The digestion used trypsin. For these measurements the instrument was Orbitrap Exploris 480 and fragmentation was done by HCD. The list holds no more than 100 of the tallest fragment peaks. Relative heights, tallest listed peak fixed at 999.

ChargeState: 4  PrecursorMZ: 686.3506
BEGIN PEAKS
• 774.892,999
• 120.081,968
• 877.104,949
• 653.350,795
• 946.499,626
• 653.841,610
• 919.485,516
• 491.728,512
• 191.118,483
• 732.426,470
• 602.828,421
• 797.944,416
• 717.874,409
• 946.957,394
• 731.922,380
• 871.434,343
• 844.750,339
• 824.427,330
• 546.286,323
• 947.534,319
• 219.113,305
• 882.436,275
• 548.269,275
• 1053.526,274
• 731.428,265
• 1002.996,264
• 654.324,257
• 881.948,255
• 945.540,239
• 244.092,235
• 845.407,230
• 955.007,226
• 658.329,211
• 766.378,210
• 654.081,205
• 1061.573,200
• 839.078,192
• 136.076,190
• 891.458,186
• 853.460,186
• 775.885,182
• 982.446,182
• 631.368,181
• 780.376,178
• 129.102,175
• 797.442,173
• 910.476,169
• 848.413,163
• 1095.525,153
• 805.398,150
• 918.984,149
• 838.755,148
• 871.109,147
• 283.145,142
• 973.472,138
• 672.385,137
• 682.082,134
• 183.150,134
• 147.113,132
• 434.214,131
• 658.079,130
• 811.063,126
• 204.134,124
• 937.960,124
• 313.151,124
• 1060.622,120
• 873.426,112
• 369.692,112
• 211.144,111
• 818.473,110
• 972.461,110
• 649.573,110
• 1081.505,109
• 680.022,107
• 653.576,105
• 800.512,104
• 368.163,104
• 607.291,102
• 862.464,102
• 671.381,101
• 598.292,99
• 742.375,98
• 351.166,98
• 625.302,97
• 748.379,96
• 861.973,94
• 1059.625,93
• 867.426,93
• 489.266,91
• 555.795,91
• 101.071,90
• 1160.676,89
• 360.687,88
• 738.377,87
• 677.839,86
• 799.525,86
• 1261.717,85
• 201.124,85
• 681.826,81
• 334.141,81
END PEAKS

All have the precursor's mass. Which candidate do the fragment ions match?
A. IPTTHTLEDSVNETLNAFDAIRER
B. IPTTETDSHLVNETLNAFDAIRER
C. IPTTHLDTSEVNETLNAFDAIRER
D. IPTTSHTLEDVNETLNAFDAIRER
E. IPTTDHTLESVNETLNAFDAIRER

It is D, IPTTSHTLEDVNETLNAFDAIRER. b and y ions with a match: 13 for A, 15 for B, 13 for C, 19 for D and 14 for E.

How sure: 0.99
Fragment assignments: {"y(8)++": 489.266, "y(9)++": 546.286, "y(10)++": 602.828, "y(11)++": 653.350, "y(12)++": 717.874, "y(13)++": 774.892, "y(14)++": 824.427, "y(15)++": 881.948, "y(17)++": 1002.996, "y(18)++": 1053.526, "y(19)+++": 748.379, "y(21)+++": 811.063, "y(22)+++": 844.750, "y(23)+++": 877.104, "y(23)++++": 658.079, "b(2)": 211.144, "b(7)": 738.377, "b(7)++": 369.692, "b(10)": 1095.525, "b(10)++": 548.269, "y(6)-NH3": 742.375, "y(13)-NH3++": 766.378, "y(15)-NH3++": 873.426, "y(16)-NH3++": 937.960, "b(7)-H2O++": 360.687, "a(2)": 183.150, "p-NH3++++": 682.082, "AFD internal": 334.141, "Imm-F": 120.081, "y(23)++++ M+1": 658.329}